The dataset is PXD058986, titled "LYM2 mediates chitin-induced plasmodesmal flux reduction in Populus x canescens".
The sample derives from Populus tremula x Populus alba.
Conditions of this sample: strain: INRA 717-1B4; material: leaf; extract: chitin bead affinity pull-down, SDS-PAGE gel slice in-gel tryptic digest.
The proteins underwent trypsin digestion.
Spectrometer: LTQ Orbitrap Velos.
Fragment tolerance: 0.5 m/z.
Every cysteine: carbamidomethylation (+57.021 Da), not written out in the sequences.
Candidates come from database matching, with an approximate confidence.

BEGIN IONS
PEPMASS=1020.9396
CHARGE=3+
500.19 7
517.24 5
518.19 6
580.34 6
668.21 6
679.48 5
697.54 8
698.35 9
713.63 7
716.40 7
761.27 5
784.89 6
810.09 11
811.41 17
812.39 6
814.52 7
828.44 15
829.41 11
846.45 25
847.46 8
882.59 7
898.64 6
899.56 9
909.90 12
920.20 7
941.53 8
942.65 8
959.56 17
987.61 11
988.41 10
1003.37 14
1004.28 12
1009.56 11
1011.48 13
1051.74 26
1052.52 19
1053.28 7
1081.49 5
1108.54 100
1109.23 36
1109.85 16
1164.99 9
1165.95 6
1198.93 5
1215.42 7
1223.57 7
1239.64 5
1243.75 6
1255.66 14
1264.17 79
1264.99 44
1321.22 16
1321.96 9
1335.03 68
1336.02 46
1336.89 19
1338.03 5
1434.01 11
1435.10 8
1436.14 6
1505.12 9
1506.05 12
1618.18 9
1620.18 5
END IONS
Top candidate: FGSENPTIIAGGVTVLAVPLILSLVLNKPK
Assignment confidence: 99%
Calculated mass: 3059.7998 Da
Precursor error: -0.9 ppm
Explained intensity: 62%
Cleavages seen: 16 of 29
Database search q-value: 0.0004
What each peak is:
b5-H2O: 517.24
b5-NH3: 518.19
y12^2+: 668.21
y6: 698.35
b15-H2O^2+: 713.63
b7-NH3: 716.40
y7: 811.41
y7 M+1: 812.39
b17^2+: 814.52
b8-H2O: 828.44
b8: 846.45
b8 M+1: 847.46
y8: 898.64
y17^2+: 909.90
b9-H2O: 941.53
b9: 959.56
y19^2+: 987.61
y9: 1011.48
y21^2+: 1051.74
y22^2+: 1108.54
y23^2+: 1164.99
y24^2+: 1215.42
b13: 1243.75
y25^2+: 1264.17
y26^2+: 1321.22
y12: 1335.03
y12 M+1: 1336.02
y13: 1434.01
y13 M+1: 1435.10
y14: 1505.12
y15: 1618.18